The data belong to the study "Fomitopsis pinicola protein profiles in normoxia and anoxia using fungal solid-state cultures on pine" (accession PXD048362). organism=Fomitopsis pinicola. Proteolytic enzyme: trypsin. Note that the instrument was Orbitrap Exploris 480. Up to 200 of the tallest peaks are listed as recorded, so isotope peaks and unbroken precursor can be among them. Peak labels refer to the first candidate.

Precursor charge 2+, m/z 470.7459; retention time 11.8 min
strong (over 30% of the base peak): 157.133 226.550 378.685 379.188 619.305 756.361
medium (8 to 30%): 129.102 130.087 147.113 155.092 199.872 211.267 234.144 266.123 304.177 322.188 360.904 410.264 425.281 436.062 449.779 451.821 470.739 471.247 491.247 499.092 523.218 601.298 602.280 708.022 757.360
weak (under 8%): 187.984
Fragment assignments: 129.10 -> y1-H2O; 130.09 -> y1-NH3; 147.11 -> y1; 157.13 -> a2; 234.14 -> y2; 266.12 -> int(HQ); 304.18 -> b3-H2O; 322.19 -> b3; 378.69 -> y6++; 379.19 -> y6++ isotope; 491.25 -> y4; 601.30 -> y5-H2O; 602.28 -> y5-NH3; 619.31 -> y5; 756.36 -> y6; 757.36 -> y6 isotope
Ranking:
1) AIHQEQSK (0.99)
Formula: C39H65N13O14
Mass error: -0.2 ppm
Matched intensity: 65%
Cleavages seen: 5 of 7
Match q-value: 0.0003
Precursor neutral mass: 939.477 Da
Order not shown by the fragments: A1-I2, E5-Q6